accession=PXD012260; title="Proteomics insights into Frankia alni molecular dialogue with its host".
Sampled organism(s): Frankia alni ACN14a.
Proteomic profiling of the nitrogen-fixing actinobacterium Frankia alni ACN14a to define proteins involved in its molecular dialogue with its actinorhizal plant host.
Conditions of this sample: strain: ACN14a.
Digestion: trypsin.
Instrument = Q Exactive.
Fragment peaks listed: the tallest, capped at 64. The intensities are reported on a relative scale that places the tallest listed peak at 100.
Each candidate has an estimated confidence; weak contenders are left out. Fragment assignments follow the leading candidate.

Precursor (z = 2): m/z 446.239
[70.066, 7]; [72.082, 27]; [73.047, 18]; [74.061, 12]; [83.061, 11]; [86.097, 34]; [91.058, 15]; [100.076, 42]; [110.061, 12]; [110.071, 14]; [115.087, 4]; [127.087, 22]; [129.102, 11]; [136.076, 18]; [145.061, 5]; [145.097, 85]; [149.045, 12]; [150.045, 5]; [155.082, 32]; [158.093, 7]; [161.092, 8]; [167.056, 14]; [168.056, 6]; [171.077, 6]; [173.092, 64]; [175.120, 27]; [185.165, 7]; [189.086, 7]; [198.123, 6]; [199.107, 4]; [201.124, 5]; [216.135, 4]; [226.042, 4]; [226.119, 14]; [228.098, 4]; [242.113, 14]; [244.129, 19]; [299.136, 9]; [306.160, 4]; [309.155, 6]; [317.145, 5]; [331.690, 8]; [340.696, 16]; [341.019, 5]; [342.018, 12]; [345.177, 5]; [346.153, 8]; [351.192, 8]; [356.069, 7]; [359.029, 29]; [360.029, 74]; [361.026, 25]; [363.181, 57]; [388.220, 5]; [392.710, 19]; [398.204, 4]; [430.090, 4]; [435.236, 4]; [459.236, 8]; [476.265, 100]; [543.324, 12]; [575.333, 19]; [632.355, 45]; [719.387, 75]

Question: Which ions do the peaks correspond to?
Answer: 72.08 (imm. V) | 74.06 (imm. T) | 86.10 (imm. L/I) | 145.06 (internal SG) | 145.10 (a2) | 155.08 (b2-H2O) | 158.09 (y1-NH3) | 161.09 (internal TS-CO) | 171.08 (internal TS-H2O) | 173.09 (b2) | 175.12 (y1) | 189.09 (internal TS) | 226.12 (internal SGV-H2O) | 242.11 (b3-H2O) | 244.13 (internal SGV) | 299.14 (b4-H2O) | 306.16 (y2) | 317.15 (b4) | 345.18 (internal TSGV) | 346.15 (y3-NH3) | 351.19 (y7-H2O²⁺) | 363.18 (y3) | 398.20 (b5-H2O) | 459.24 (y4-NH3) | 476.27 (y4) | 575.33 (y5) | 632.36 (y6) | 719.39 (y7)

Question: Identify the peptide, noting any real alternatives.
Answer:
1. ATSGVIGMR (very strong)